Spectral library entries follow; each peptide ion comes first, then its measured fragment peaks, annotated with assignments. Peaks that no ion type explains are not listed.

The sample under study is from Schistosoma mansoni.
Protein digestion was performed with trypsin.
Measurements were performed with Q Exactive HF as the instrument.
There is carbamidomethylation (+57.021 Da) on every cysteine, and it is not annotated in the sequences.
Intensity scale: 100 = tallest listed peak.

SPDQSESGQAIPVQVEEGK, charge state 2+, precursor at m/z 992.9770
147.113(2) y1
157.097(4) a2
185.093(2) b2
213.086(2) internal-PD
244.093(3) internal-DQ
282.107(3) b3-H2O
300.119(2) b3
315.167(2) y3-H2O
325.187(5) internal-PVQ
341.145(4) internal-PDQ
424.255(3) internal-PVQV
428.177(4) b4
444.207(3) y4-H2O
462.218(8) y4
561.286(9) y5
626.240(3) b6-H2O
672.315(4) y6-NH3
689.348(3) y6
885.465(100) y8
969.390(4) b10-H2O
987.395(7) b10
998.559(5) y9
1100.475(3) b11
Chance of being right: 0.99